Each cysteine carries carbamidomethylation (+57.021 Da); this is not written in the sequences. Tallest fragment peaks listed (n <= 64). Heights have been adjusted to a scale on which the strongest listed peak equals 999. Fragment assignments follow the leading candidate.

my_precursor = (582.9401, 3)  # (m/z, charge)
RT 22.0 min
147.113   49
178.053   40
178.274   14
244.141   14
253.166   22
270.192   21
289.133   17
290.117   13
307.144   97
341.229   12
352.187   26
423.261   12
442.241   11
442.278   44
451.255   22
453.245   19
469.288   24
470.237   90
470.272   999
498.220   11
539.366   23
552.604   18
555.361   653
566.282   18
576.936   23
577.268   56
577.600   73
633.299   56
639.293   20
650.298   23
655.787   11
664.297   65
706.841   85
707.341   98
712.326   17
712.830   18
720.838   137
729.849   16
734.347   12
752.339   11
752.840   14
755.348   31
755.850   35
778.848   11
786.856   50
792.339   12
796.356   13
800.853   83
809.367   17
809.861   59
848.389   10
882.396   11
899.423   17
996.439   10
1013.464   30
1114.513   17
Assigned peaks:
147.113  y1
307.144  y2
899.423  y6
1013.464  y7
1114.513  y8
639.293  y9++
752.339  y11++
244.141  b2
470.237  b4
633.299  b5
734.347  b6
848.389  b7
664.297  b10++
720.838  b11++
800.853  b12++
289.133  y2-H2O
290.117  y2-NH3
882.396  y6-NH3
996.439  y7-NH3
786.856  y12-H2O++
655.787  b10-NH3++
712.326  b11-NH3++
792.339  b12-NH3++
442.241  a4
576.936  parent-H2O+++
577.268  parent-NH3+++
577.600  parent-NH3+++ 13C
712.830  b11-NH3++ 13C
752.840  y11++ 13C
Proposed sequence: RSPEYTNCRYLCK
Est. probability: 0.99
Formula: C73H115N23O23S2 | Theoretical neutral mass: 1745.7978 Da | Share of listed intensity explained: 31% | Cleavages seen: 8 of 12 | Precursor neutral mass: 1745.798 Da

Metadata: The study's record names Homo sapiens and Mus musculus. Sample conditions: genotype: JMJD5 catalytically dead mutant. Digestion: trypsin. Mass spectrometer Orbitrap Fusion Lumos, fragmentation HCD.